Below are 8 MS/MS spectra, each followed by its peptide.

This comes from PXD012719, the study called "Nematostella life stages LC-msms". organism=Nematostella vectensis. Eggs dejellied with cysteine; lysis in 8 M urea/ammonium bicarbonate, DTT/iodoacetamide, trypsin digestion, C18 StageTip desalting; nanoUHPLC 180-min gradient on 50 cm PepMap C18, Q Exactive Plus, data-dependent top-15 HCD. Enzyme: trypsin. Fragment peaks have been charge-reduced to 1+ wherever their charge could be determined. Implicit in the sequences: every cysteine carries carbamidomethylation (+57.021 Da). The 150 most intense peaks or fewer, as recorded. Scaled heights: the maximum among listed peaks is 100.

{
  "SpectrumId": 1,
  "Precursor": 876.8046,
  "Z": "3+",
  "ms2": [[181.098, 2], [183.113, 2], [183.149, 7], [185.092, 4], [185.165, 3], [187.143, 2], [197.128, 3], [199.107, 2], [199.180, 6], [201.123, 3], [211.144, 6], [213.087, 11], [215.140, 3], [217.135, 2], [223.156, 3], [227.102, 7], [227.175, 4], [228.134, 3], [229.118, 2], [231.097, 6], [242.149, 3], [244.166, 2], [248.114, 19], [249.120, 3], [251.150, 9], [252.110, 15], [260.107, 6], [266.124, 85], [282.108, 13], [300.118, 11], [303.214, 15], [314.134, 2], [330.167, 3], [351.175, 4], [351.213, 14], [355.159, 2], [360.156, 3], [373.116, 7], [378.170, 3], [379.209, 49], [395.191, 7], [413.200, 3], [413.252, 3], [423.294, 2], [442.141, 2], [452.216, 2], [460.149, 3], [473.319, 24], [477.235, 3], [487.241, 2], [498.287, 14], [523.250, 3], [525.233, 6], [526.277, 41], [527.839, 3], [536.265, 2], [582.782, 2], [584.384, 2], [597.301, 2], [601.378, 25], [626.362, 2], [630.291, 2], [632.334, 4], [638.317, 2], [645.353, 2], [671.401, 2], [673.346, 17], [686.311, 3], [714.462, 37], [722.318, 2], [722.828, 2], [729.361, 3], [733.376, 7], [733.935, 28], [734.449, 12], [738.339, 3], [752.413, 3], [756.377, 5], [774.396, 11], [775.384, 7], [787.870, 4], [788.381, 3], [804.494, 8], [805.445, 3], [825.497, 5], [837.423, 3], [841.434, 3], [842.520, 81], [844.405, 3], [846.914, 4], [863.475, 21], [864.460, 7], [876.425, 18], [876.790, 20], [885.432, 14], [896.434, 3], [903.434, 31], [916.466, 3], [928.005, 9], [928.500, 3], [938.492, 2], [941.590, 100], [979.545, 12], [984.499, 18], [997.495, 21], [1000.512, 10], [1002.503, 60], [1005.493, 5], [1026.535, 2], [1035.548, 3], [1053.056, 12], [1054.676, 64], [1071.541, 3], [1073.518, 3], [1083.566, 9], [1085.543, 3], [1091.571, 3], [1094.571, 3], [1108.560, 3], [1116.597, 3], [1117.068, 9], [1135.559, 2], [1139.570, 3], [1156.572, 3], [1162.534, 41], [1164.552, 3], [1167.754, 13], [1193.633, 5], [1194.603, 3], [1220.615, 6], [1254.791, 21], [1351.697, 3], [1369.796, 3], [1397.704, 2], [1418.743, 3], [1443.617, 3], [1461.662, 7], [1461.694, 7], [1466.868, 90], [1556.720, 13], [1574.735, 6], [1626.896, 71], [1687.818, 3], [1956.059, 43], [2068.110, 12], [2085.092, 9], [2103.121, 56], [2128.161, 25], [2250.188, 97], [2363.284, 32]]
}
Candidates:
1. GAHLFFTEVCPDSLLVQLQGIKR (99%)
Monoisotopic mass: 2627.3894 Da
Backbone bonds with an ion: 18 of 22
Species: Nematostella vectensis
Order taken from the database: G1-H3, G20-I21, K22-R23
Annotation:
- 183.11: int. SL-H2O
- 185.09: int. PD-CO
- 199.18: int. LL-CO
- 201.12: int. SL
- 213.09: int. PD
- 223.16: int. HL-CO
- 227.18: int. LL
- 228.13: int. VQ
- 229.12: int. EV
- 231.10: int. TE
- 242.15: int. QL
- 248.11: b3-H2O
- 251.15: int. HL
- 260.11: int. VC
- 266.12: b3
- 282.11: int. PDS-H2O
- 300.12: int. PDS
- 303.21: y2
- 330.17: int. TEV
- 351.21: a4
- 373.12: int. CPD
- 379.21: b4
- 413.20: int. PDSL
- 413.25: y7-NH3^2
- 452.22: b8^2
- 460.15: int. CPDS
- 473.32: y4
- 477.24: int. FTEV
- 525.23: int. FFTE
- 526.28: b5
- 527.84: y9^2
- 584.38: y10^2
- 601.38: y5
- 630.29: b11^2
- 645.35: a6
- 673.35: b6
- 714.46: y6
- 722.32: b13-H2O^2
- 733.94: y13^2
- 756.38: b7-H2O
- 774.40: b7
- 787.87: b14^2
- 805.45: y14-NH3^2
- 825.50: y7-NH3
- 842.52: y7
- 844.41: b15^2
- 885.43: b8-H2O
- 903.43: b8
- 928.01: y16^2
- 928.50: y16^2 iso1
- 941.59: y8
- 984.50: b9-H2O
- 1002.50: b9
- 1054.68: y9
- 1116.60: y19-H2O^2
- 1162.53: b10
- 1167.75: y10
- 1254.79: y11
- 1443.62: b13-H2O
- 1461.66: b13
- 1466.87: y13
- 1556.72: b14-H2O
- 1574.74: b14
- 1626.90: y14
- 1687.82: b15
- 1956.06: y17
- 2085.09: y18-H2O
- 2103.12: y18
- 2250.19: y19
- 2363.28: y20

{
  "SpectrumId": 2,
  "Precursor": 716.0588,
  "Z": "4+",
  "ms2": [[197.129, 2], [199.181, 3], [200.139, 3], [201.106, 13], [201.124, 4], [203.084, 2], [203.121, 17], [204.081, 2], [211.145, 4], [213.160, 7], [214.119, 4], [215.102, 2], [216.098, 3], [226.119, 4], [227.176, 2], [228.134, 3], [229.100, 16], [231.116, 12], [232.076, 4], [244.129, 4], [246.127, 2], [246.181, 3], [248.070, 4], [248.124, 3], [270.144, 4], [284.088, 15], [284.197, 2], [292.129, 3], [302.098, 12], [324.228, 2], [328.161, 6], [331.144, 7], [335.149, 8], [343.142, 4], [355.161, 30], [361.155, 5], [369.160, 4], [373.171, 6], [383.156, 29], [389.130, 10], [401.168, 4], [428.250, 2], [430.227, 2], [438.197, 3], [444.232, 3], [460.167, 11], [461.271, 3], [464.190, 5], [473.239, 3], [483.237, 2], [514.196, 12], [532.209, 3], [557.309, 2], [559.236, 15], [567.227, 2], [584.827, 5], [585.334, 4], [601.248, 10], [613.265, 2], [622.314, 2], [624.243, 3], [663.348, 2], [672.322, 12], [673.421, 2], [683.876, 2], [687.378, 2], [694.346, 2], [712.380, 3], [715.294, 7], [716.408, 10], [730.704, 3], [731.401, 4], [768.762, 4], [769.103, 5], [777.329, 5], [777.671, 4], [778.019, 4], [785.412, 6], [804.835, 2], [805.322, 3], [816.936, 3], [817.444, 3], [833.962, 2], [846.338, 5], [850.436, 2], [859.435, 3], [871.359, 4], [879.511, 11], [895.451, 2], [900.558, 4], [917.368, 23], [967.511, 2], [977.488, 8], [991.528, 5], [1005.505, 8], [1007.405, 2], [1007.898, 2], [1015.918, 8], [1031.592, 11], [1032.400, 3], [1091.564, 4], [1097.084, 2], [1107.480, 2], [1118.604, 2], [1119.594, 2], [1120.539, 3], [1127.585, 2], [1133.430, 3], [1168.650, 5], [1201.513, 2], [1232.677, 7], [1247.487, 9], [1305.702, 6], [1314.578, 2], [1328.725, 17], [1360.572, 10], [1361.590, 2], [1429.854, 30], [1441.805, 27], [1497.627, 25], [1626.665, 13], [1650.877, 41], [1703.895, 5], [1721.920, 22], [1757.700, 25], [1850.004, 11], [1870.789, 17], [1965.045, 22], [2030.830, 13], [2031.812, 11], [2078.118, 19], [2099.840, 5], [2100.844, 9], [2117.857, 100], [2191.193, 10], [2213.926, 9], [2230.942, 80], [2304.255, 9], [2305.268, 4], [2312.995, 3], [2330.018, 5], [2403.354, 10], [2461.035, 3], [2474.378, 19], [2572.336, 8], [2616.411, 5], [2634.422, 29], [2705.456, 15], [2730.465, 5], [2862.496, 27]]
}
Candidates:
1. EGDVMVLSCLMEHLNTDAMNHECR (99%)
Monoisotopic mass: 2860.2071 Da
Backbone bonds with an ion: 19 of 23
Species: Nematostella vectensis
Order taken from the database: E1-D3, M19-N20, C23-R24
Annotation:
- 200.14: int. LN-CO
- 201.12: int. LS
- 203.08: int. AM
- 203.12: int. VM-CO
- 213.16: int. VL
- 215.10: int. DV
- 216.10: int. NT
- 228.13: int. LN
- 231.12: int. VM
- 248.07: int. SC
- 284.09: b3-H2O
- 292.13: y4-H2O^2
- 302.10: b3
- 335.15: y2
- 343.14: int. LSC-H2O
- 361.16: int. LSC
- 373.17: a4
- 383.16: b4-H2O
- 401.17: b4
- 464.19: y3
- 514.20: b5-H2O
- 532.21: b5
- 567.23: y9^2
- 601.25: y4
- 613.27: b6-H2O
- 624.24: y10^2
- 777.33: y19^3
- 804.84: y13-H2O^2
- 805.32: y13-NH3^2
- 846.34: y6
- 917.37: y7
- 1007.41: y16-NH3^2
- 1007.90: y16-NH3^2 iso1
- 1015.92: y16^2
- 1032.40: y8
- 1107.48: y18-NH3^2
- 1133.43: y9
- 1247.49: y10
- 1360.57: y11
- 1497.63: y12
- 1626.67: y13
- 1757.70: y14
- 1870.79: y15
- 2030.83: y16
- 2099.84: y17-H2O
- 2100.84: y17-NH3
- 2117.86: y17
- 2213.93: y18-NH3
- 2230.94: y18
- 2313.00: y19-NH3
- 2330.02: y19
- 2461.04: y20

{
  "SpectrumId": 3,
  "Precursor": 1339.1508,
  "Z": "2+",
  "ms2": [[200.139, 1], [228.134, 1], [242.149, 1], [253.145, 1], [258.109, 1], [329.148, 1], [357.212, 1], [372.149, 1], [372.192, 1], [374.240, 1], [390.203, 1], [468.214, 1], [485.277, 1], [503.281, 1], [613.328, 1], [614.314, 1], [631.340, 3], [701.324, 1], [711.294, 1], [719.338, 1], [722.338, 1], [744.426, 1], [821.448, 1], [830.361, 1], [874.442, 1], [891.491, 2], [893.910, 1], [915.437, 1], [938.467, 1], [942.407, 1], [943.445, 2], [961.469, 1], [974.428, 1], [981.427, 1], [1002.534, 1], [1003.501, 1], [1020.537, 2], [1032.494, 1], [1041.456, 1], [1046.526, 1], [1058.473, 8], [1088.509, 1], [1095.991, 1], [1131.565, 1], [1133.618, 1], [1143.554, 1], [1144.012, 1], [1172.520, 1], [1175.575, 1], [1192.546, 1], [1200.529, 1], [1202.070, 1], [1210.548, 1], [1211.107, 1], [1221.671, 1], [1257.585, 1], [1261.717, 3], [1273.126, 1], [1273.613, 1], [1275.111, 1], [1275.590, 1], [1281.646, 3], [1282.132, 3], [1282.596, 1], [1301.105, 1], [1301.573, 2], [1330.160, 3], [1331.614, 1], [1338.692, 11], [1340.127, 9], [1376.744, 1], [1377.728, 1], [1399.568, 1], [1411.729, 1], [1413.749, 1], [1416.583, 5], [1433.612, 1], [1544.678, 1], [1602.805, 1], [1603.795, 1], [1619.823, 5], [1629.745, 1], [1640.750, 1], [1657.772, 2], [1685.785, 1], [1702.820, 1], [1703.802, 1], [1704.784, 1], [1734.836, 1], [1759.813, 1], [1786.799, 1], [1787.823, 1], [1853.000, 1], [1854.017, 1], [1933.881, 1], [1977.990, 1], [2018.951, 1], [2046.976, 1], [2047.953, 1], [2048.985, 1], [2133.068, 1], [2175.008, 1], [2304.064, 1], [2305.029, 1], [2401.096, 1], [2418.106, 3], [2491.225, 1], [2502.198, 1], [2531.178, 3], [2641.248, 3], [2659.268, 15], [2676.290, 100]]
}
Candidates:
1. DAAASEREIDNEDKIEFIQENLK (99%)
Monoisotopic mass: 2676.2879 Da
Backbone bonds with an ion: 22 of 22
Species: Nematostella vectensis
Order taken from the database: none
Annotation:
- 258.11: b3
- 329.15: b4
- 357.21: y3-NH3
- 372.15: int. QEN
- 372.19: int. IEF-H2O
- 374.24: y3
- 390.20: int. IEF
- 485.28: y4-H2O
- 503.28: y4
- 613.33: y5-H2O
- 614.31: y5-NH3
- 631.34: y5
- 701.32: b7
- 744.43: y6
- 830.36: b8
- 891.49: y7
- 893.91: b16^2
- 943.45: b9
- 1002.53: y8-H2O
- 1003.50: y8-NH3
- 1020.54: y8
- 1041.46: b10-NH3
- 1058.47: b10
- 1131.57: y18^2
- 1133.62: y9
- 1144.01: b20-NH3^2
- 1172.52: b11
- 1257.59: b22-NH3^2
- 1261.72: y10
- 1273.13: y22-NH3^2
- 1281.65: y22^2
- 1301.57: b12
- 1330.16: prec-H2O^2
- 1376.74: y11
- 1399.57: b13-NH3
- 1416.58: b13
- 1544.68: b14
- 1602.81: y13-NH3
- 1603.80: y13-NH3 iso1
- 1619.82: y13
- 1640.75: b15-NH3
- 1657.77: b15
- 1734.84: y14
- 1786.80: b16
- 1933.88: b17
- 2046.98: b18
- 2133.07: y17
- 2175.01: b19
- 2304.06: b20
- 2401.10: b21-NH3
- 2418.11: b21
- 2491.23: y21
- 2531.18: b22

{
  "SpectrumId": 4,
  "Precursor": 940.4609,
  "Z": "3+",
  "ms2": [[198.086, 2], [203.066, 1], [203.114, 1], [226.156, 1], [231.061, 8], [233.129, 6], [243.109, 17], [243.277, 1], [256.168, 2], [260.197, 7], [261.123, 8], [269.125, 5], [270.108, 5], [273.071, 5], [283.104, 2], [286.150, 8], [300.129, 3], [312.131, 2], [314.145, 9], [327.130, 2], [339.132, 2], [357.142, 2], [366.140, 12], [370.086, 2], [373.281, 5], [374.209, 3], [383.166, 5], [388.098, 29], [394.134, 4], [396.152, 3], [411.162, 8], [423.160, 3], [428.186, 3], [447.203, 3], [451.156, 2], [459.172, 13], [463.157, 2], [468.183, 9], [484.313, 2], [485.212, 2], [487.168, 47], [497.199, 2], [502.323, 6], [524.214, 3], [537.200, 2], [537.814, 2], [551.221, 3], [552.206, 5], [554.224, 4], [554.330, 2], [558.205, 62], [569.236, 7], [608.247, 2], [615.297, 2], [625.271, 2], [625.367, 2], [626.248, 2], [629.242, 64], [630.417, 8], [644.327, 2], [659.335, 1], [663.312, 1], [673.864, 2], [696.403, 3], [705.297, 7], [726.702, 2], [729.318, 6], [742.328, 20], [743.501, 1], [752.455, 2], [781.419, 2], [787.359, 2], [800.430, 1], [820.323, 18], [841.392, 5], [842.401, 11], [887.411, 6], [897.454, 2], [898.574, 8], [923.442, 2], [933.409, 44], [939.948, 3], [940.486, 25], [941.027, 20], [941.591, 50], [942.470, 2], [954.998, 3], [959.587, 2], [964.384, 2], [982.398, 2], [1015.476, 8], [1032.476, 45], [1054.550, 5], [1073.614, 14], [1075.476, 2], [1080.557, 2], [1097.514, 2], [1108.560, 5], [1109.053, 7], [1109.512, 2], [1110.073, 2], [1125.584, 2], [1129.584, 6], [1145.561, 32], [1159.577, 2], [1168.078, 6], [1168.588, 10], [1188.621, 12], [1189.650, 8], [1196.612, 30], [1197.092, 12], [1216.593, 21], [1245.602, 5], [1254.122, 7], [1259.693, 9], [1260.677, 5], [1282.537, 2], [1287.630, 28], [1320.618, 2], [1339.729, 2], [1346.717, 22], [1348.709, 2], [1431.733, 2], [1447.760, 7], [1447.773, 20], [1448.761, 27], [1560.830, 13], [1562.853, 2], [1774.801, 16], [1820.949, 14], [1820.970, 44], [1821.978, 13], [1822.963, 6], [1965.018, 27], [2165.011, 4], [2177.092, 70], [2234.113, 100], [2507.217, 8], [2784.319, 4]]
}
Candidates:
1. GANANGTGPDGSPYITSADNSEIKELLK (99%)
Monoisotopic mass: 2818.3621 Da
Backbone bonds with an ion: 19 of 27
Species: Nematostella vectensis
Order taken from the database: G1-N3, P9-D10, G11-S12, P13-Y14, A18-D19, S21-E22, L27-K28
Annotation:
- 243.11: b3
- 260.20: y2
- 270.11: int. GPD
- 286.15: a4
- 300.13: int. NAN
- 314.15: b4
- 327.13: int. GPDG
- 357.14: int. PDGS
- 373.28: y3
- 374.21: int. PYI
- 411.16: b5-NH3
- 428.19: b5
- 468.18: b6-NH3
- 484.31: y4-H2O
- 485.21: b6
- 502.32: y4
- 569.24: b7-NH3
- 625.27: b8-H2O
- 626.25: b8-NH3
- 630.42: y5
- 673.86: y12^2
- 743.50: y6
- 959.59: y8
- 982.40: b12-NH3
- 1073.61: y9
- 1080.56: y20-NH3^2
- 1108.56: y21-H2O^2
- 1109.05: y21-H2O^2 iso1
- 1159.58: y22-NH3^2
- 1168.08: y22^2
- 1168.59: y22^2 iso1
- 1196.61: y23^2
- 1259.69: y11
- 1346.72: y12
- 1447.76: y13
- 1560.83: y14
- 1820.97: y16
- 1821.98: y16 iso1
- 1965.02: y18
- 2177.09: y20
- 2234.11: y21

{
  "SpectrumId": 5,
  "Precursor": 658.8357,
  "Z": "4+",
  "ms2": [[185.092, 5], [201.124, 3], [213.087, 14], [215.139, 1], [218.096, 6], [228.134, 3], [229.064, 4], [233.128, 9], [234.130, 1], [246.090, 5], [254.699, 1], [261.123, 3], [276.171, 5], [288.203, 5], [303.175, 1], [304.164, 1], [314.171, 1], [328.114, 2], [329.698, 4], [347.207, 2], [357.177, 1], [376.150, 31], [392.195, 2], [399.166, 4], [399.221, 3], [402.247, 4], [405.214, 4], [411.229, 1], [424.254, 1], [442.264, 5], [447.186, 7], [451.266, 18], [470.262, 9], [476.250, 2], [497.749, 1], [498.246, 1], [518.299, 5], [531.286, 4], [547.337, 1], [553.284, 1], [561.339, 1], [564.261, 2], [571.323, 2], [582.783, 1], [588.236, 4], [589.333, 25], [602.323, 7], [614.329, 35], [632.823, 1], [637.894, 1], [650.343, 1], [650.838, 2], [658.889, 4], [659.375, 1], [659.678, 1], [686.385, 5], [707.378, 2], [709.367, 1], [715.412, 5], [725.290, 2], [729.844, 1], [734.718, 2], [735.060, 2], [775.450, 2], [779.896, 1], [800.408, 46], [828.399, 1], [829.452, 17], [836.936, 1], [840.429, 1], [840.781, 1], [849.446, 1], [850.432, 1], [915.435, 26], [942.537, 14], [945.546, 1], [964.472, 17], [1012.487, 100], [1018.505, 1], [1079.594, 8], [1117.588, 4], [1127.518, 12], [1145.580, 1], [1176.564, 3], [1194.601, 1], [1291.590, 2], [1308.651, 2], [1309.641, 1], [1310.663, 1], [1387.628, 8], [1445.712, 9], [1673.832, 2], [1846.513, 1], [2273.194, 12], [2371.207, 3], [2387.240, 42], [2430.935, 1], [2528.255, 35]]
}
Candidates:
1. NMNANLRMQFLGYHLNIAEVGAR (99%)
Monoisotopic mass: 2631.3162 Da
Backbone bonds with an ion: 12 of 22
Species: Nematostella vectensis
Order taken from the database: N1-M2, N5-L11, G12-Y13, G21-R23
Annotation:
- 218.10: a2
- 228.13: int. VGA
- 229.06: b2-NH3
- 246.09: b2
- 303.18: y3
- 314.17: int. IAE
- 357.18: int. AEVG
- 402.25: y4
- 531.29: y5
- 564.26: b14^3
- 602.32: y6
- 650.34: y12^2
- 715.41: y7
- 734.72: y19^3
- 829.45: y8
- 942.54: y9
- 1079.59: y10
- 2273.19: y20
- 2387.24: y21

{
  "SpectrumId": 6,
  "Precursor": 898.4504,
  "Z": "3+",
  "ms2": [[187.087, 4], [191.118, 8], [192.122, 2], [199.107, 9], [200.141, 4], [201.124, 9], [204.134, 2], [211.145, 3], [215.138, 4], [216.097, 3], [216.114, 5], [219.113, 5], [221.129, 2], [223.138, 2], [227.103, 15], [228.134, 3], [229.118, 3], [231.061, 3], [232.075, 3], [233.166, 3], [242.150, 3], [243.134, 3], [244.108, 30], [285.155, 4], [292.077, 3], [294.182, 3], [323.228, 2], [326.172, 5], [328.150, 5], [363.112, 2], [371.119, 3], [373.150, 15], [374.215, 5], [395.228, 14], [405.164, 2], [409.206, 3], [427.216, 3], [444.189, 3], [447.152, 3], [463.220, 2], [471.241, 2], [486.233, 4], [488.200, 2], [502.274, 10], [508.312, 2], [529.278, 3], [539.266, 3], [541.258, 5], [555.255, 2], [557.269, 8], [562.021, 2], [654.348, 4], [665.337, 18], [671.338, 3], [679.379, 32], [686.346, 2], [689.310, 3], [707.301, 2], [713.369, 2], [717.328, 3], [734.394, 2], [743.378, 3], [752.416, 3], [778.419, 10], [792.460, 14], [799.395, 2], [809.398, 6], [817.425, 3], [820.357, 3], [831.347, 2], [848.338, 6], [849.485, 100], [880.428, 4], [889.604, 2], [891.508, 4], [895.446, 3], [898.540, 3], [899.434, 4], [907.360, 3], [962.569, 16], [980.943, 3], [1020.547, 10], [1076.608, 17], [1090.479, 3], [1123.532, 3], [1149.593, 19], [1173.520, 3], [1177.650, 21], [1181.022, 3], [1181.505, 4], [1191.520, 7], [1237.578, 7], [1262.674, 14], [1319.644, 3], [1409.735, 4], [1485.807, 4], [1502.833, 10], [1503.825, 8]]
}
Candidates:
1. GWELACMLETPEVTNIGLGNITFK (99%)
Monoisotopic mass: 2692.3241 Da
Backbone bonds with an ion: 16 of 23
Species: Nematostella vectensis
Order taken from the database: G1-W2, C6-M7, L8-E9, P11-V13, G19-N20, F23-K24
Annotation:
- 199.11: int. TP
- 200.14: int. NI-CO
- 201.12: int. VT
- 215.14: int. IT
- 216.10: int. TN
- 216.11: a2
- 227.10: int. PE
- 228.13: int. NI
- 229.12: int. EV
- 232.08: int. AC
- 243.13: int. EL
- 244.11: b2
- 285.16: int. NIG
- 292.08: int. CM
- 294.18: y2
- 326.17: int. PEV
- 328.15: int. ETP
- 373.15: b3
- 395.23: y3
- 405.16: int. CML
- 427.22: int. TPEV
- 486.23: b4
- 508.31: y4
- 529.28: a5
- 539.27: b5-H2O
- 541.26: int. PEVTN
- 557.27: b5
- 654.35: int. PEVTNI
- 679.38: y6
- 792.46: y7
- 848.34: b7
- 849.49: y8
- 962.57: y9
- 1076.61: y10
- 1090.48: b9
- 1173.52: b10-H2O
- 1177.65: y11
- 1191.52: b10
- 1485.81: y14-NH3
- 1502.83: y14
- 1503.83: y14 iso1

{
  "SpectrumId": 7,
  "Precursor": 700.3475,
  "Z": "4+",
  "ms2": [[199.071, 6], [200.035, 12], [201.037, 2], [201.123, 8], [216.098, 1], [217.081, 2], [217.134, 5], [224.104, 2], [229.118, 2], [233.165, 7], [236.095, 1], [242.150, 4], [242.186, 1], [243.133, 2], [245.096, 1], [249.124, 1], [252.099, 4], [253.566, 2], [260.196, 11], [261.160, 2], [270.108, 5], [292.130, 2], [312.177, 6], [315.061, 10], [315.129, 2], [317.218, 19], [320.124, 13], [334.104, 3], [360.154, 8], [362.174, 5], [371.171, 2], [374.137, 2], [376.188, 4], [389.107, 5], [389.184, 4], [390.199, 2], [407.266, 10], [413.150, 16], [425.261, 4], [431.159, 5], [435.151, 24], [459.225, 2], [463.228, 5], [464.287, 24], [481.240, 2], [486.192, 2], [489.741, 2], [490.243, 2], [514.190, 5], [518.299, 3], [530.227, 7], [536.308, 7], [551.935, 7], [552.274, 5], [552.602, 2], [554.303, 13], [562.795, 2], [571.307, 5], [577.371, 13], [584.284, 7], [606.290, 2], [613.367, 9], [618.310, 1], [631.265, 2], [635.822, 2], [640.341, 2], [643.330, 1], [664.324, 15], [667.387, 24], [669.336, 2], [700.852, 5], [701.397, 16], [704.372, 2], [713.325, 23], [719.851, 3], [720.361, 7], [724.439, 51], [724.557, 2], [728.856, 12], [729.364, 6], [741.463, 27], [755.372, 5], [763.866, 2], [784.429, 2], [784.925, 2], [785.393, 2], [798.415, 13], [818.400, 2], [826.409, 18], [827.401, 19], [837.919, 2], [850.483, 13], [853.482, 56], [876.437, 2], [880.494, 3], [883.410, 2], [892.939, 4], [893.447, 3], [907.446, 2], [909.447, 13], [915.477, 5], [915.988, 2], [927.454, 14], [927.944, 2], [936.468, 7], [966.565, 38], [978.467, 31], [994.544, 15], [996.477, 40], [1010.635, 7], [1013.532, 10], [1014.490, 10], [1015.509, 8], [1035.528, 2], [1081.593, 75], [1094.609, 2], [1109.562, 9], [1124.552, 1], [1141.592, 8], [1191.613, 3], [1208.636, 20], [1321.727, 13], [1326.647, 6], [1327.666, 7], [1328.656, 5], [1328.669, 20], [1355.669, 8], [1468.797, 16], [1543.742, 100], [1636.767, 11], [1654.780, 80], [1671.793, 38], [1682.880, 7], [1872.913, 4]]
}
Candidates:
1. ADFIHELTSLQSEGEQYWKEFLK (99%)
Monoisotopic mass: 2797.3599 Da
Backbone bonds with an ion: 17 of 22
Species: Nematostella vectensis
Order taken from the database: A1-H5, W18-K19
Annotation:
- 199.07: int. SE-H2O
- 201.12: int. SL
- 216.10: int. QS
- 217.08: int. SE
- 233.17: int. FI-CO
- 242.15: int. LQ
- 242.19: y2-H2O
- 243.13: int. EL
- 260.20: y2
- 261.16: int. FI
- 292.13: int. QY
- 315.13: int. GEQ
- 376.19: int. DFI
- 390.20: int. EFL
- 407.27: y3
- 481.24: int. HELT
- 518.30: y4-H2O
- 536.31: y4
- 562.80: y8-NH3^2
- 571.31: y8^2
- 584.28: b5
- 635.82: y9^2
- 713.33: b6
- 719.85: y11-H2O^2
- 728.86: y11^2
- 729.36: y11^2 iso1
- 763.87: y12-NH3^2
- 798.42: a7
- 826.41: b7
- 827.40: y13-H2O^2
- 850.48: y6
- 892.94: y14^2
- 893.45: y14^2 iso1
- 909.45: b8-H2O
- 927.45: b8
- 927.94: y15-NH3^2
- 936.47: y15^2
- 978.47: y16-NH3^2
- 996.48: b9-H2O
- 1013.53: y7
- 1014.49: b9
- 1109.56: b10-H2O
- 1141.59: y8
- 1326.65: b22^2
- 1327.67: y10
- 1355.67: y22-NH3^2
- 1543.74: y12
- 1654.78: y13-NH3
- 1671.79: y13

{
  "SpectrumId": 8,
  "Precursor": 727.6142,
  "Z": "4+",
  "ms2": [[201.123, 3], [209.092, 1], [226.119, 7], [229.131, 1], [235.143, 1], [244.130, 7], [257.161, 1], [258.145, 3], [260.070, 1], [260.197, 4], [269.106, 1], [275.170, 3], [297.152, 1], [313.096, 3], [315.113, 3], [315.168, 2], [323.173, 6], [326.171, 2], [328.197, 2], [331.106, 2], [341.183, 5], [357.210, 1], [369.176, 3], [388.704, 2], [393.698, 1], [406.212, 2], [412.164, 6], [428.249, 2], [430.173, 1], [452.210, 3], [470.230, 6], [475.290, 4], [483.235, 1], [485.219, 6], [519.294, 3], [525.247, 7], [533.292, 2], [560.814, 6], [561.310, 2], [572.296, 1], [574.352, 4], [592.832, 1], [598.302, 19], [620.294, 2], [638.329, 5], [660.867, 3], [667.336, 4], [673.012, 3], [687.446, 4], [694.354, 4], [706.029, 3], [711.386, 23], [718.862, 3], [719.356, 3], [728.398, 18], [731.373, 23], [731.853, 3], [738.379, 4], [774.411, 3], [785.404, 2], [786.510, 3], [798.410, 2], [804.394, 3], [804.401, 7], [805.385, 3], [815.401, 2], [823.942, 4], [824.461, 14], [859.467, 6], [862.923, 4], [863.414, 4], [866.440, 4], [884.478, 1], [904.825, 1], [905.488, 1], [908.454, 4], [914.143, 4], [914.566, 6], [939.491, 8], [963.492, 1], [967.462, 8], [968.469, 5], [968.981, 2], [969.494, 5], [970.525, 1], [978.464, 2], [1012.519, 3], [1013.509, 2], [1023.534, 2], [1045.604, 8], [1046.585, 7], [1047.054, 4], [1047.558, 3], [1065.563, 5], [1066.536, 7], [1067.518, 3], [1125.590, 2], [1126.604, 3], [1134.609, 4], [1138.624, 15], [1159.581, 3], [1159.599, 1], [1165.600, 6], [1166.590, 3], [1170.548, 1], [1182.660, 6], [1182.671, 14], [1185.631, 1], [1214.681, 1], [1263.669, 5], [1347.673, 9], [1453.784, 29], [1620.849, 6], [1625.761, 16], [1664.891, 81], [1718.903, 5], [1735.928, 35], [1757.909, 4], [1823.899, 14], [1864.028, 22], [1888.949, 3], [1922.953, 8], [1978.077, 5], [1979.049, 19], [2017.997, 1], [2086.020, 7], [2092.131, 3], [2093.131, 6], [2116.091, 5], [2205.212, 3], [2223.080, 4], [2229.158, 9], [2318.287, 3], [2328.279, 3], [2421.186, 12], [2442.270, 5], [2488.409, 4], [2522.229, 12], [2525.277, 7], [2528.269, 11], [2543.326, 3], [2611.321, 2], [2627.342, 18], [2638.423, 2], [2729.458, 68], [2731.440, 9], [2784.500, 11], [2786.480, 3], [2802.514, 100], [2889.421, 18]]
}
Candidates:
1. QGTVTPTHYVVVYDTSNWKPDIMQK (99%)
Monoisotopic mass: 2906.4273 Da
Backbone bonds with an ion: 16 of 24
Order taken from the database: Q1-V4, P6-T7, T15-S16, N17-W18, P20-D21, Q24-K25
Annotation:
- 257.16: y2-H2O
- 258.15: y2-NH3
- 275.17: y2
- 369.18: b4-NH3
- 406.21: y3
- 470.23: b5-NH3
- 519.29: y4
- 667.34: b7-H2O
- 731.37: y6
- 731.85: y12^2
- 804.40: b8-H2O
- 805.39: b8-NH3
- 859.47: y7
- 862.92: y14^2
- 967.46: b9-H2O
- 968.47: b9-H2O iso1
- 1066.54: b10-H2O
- 1067.52: b10-NH3
- 1159.58: y9
- 1165.60: b11-H2O
- 1347.67: y11
- 1625.76: y13
- 1823.90: y15
- 1922.95: y16
- 2086.02: y17
- 2223.08: y18
- 2421.19: y20
- 2522.23: y21